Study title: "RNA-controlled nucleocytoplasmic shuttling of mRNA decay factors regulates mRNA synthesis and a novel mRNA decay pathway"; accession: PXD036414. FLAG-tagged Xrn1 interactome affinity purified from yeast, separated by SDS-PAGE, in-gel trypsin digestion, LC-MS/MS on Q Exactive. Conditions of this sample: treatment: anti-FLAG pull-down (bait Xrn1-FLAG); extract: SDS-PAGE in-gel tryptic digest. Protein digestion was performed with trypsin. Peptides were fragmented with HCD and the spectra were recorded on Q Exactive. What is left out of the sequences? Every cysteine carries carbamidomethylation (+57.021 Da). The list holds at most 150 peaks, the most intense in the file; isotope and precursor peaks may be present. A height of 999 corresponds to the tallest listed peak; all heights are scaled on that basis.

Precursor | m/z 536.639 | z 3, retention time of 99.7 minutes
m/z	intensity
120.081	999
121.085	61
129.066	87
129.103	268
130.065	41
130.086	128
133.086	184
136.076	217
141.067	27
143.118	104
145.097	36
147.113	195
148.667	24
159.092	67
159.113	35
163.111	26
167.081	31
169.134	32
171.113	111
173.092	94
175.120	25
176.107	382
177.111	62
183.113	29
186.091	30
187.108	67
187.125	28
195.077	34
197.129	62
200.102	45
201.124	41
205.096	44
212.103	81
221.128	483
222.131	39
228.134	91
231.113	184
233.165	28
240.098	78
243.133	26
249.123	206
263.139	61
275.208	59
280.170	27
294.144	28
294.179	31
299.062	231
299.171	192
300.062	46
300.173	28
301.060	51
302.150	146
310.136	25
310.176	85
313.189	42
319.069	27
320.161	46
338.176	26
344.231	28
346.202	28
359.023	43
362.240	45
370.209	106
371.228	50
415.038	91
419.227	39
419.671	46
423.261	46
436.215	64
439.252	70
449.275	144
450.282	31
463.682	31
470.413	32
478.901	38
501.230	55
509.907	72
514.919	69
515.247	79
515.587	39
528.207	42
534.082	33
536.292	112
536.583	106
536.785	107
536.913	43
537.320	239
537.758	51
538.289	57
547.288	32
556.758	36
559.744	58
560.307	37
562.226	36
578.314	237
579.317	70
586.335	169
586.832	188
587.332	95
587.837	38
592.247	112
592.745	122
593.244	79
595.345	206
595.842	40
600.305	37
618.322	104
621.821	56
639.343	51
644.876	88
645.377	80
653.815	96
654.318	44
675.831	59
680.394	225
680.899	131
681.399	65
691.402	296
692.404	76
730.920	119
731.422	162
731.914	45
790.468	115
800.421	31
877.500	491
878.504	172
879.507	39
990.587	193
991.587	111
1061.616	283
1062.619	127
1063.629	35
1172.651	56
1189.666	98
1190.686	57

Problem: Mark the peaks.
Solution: 147.113 = y(1) +K; 275.208 = y(2) +K; 362.240 = y(3) +S; 449.275 = y(4) +S; 578.314 = y(5) +E; 691.402 = y(6) +I; 346.202 = y(6)^2; 790.468 = y(7) +V; 877.500 = y(8) +S; 439.252 = y(8)^2; 990.587 = y(9) +L; 1061.616 = y(10) +A; 1189.666 = y(11) +Q; 595.345 = y(11)^2; 644.876 = y(12)^2 +V; 680.394 = y(13)^2 +A; 730.920 = y(14)^2 +T; 249.123 = b(2) +FT; 320.161 = b(3) +A; 419.227 = b(4) +V; 547.288 = b(5) +Q; 618.322 = b(6) +A; 129.103 = y(1)-18; 130.086 = y(1)-17; 344.231 = y(3)-18; 560.307 = y(5)-18; 1172.651 = y(11)-17; 586.335 = y(11)-18^2; 586.832 = y(11)-17^2; 231.113 = b(2)-18; 302.150 = b(3)-18; 800.421 = b(8)-18; 221.128 = a(2); 143.118 = internal AV-28; 145.097 = internal TA-28; 159.113 = internal SV-28; 171.113 = internal AV; 173.092 = internal TA; 183.113 = internal LS-18; 187.108 = internal SV; 200.102 = internal QA; 201.124 = internal LS; 228.134 = internal VQ; 243.133 = internal IE; 299.171 = internal AVQ; 313.189 = internal QAL; 370.209 = internal AVQA; 371.228 = internal ALSV; 120.081 = F immonium; 121.085 = F immonium iso1; 222.131 = a(2) iso1; 300.173 = internal AVQ iso1; 450.282 = y(4) iso1; 579.317 = y(5) iso1; 587.332 = y(11)-17^2 iso1; 587.837 = y(11)-17^2 iso2; 595.842 = y(11)^2 iso1; 645.377 = y(12)^2 iso1; 680.899 = y(13)^2 iso1; 681.399 = y(13)^2 iso2; 692.404 = y(6) iso1; 731.422 = y(14)^2 iso1; 878.504 = y(8) iso1; 879.507 = y(8) iso2; 991.587 = y(9) iso1; 1062.619 = y(10) iso1; 1063.629 = y(10) iso2

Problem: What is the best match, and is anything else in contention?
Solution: FTAVQALSVIESSKK
Assignment confidence: 99%

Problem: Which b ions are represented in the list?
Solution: b2, b3, b4, b5 and b6.

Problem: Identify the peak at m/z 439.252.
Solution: The peak at m/z 439.252 belongs to y(8)^2, i.e. the last 8 residues (SVIESSKK), charge 2+.